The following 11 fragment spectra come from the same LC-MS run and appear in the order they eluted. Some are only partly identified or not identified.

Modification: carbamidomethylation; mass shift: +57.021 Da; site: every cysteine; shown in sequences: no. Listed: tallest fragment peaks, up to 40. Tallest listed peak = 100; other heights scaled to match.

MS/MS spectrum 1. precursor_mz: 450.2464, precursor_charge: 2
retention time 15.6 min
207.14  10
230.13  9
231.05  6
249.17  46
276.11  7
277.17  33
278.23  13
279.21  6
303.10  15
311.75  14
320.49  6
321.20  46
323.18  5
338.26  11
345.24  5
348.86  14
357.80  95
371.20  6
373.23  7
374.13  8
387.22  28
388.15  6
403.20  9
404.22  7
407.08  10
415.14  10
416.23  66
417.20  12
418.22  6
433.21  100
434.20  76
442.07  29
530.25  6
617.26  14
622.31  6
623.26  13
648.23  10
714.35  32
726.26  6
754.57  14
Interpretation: unknown
Observed mass: 898.478 Da

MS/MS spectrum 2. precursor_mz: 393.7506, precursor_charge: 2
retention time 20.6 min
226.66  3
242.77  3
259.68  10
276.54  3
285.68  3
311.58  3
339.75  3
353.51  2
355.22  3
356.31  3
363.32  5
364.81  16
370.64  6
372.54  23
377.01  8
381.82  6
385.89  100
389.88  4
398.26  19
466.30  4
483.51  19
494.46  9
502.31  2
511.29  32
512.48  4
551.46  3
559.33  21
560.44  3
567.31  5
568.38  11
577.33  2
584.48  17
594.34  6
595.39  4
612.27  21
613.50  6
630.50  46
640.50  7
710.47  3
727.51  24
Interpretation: RAGLLTR 98%
Observed mass: 785.487 Da; Order taken from the database: none
Fragment assignments: y6 = 630.50, b5 = 511.29, b6 = 612.27, y5 = 559.33, b4 = 398.26, b6-H2O = 594.34, b5 isotope = 512.48, y5 isotope = 560.44, y4 = 502.31

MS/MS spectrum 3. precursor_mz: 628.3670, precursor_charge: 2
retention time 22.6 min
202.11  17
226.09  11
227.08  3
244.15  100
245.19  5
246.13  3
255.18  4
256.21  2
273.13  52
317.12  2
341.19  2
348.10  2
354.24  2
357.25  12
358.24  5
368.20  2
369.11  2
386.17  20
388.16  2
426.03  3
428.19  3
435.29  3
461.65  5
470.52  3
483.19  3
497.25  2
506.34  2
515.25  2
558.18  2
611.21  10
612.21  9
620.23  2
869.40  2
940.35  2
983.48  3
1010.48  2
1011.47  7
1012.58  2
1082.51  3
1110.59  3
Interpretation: GESLKPLISSPK 30%; something unlisted 70%
Observed mass: 1254.719 Da
Fragment assignments: y2 = 244.15, y2-H2O = 226.09, y8 2+ = 435.29, b5-H2O = 497.25, b5 = 515.25

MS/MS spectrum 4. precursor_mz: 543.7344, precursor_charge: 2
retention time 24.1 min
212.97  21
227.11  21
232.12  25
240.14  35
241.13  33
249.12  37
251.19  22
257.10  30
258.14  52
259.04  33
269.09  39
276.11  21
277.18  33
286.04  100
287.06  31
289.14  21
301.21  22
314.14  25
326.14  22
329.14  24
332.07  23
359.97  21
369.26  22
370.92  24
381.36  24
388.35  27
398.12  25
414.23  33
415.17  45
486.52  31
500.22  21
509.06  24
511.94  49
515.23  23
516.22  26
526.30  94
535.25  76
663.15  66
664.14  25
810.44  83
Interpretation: M(+15.99)EFGACVEK 60%; something unlisted 40%
Observed mass: 1085.454 Da
Fragment assignments: y7 = 810.44, y4 = 535.25, y6 = 663.15, a2 = 249.12, b2 = 277.18, y6 isotope = 664.14, y2 = 276.11

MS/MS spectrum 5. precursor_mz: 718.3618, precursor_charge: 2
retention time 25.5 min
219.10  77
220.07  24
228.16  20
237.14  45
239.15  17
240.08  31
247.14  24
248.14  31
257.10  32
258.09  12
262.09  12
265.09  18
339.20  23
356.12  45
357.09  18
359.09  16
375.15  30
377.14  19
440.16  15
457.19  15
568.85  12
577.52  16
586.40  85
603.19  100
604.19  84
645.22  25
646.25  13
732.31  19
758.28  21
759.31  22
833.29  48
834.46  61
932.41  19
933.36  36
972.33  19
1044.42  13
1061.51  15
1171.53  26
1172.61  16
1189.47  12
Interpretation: no peptide assigned
Observed mass: 1434.709 Da

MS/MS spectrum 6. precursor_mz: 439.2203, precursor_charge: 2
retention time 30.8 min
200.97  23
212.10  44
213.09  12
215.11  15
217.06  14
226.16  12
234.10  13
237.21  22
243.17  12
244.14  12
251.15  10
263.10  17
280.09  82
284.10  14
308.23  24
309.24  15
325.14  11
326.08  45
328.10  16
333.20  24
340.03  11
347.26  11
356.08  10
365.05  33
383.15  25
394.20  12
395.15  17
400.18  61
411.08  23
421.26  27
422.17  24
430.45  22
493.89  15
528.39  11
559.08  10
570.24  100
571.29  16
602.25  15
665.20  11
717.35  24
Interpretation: CFGLPQR 65%; something unlisted 35%
Observed mass: 876.426 Da
Fragment assignments: y5 = 570.24, a2 = 280.09, y3 = 400.18, b3 = 365.05, y3-NH3 = 383.15, y6 = 717.35, precursor-H2O 2+ = 430.45, y5 isotope = 571.29

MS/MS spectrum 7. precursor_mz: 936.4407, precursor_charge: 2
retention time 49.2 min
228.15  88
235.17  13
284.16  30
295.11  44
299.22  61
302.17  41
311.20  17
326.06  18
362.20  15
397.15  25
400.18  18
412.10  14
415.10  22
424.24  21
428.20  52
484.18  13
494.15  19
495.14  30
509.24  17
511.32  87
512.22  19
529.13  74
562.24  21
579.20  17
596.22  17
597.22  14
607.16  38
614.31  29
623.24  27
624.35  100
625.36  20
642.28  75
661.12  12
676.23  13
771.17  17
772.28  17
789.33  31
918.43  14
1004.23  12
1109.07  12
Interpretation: none found
Observed mass: 1870.867 Da

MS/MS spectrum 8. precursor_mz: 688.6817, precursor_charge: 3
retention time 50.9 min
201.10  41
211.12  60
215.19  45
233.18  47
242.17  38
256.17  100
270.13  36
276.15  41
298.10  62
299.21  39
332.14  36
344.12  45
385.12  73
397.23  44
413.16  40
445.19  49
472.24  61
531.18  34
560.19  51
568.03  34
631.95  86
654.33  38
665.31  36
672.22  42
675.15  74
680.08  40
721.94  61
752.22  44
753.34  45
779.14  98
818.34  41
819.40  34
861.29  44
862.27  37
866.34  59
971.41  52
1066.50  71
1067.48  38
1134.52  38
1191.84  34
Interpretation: unassigned
Observed mass: 2063.023 Da

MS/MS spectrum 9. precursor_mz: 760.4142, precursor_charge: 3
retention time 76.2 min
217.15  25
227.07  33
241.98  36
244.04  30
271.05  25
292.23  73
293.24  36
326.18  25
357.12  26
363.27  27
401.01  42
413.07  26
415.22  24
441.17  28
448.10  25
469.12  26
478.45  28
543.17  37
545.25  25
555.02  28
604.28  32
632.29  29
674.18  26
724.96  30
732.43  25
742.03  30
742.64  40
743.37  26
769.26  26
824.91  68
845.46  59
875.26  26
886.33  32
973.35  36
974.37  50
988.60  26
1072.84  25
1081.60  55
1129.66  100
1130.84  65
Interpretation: unassigned
Observed mass: 2278.221 Da

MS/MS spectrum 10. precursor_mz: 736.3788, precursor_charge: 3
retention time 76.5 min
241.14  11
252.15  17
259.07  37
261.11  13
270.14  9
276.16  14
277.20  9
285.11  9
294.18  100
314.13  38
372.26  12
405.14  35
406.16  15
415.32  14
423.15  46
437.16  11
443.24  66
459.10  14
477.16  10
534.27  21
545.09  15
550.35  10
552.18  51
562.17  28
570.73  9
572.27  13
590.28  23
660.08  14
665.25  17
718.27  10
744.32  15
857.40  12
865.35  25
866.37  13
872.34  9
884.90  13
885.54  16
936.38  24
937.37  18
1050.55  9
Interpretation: no reliable match
Observed mass: 2206.115 Da

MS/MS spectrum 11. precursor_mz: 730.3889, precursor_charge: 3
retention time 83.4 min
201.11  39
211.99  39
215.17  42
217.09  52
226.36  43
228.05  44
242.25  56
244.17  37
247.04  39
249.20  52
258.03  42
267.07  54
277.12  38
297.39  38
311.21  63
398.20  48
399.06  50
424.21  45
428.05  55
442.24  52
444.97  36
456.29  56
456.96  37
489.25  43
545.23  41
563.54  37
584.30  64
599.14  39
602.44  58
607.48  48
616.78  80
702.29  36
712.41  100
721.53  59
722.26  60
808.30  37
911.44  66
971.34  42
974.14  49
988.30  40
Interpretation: no confident match
Observed mass: 2188.145 Da

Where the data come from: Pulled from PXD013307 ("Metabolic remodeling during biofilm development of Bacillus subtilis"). The sample was prepared from Bacillus subtilis subsp. subtilis NCIB 3610 = ATCC 6051 = DSM 10. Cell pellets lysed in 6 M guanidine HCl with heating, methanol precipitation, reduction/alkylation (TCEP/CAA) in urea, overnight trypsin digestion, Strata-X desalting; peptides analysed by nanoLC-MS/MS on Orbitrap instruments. Recorded for this sample: strain: NCIB 3610; material: pellicle biofilm cells; time: 28 h. The proteins underwent trypsin digestion. The fragments were produced by HCD. The fragment scans are low resolution (about ±0.5 m/z).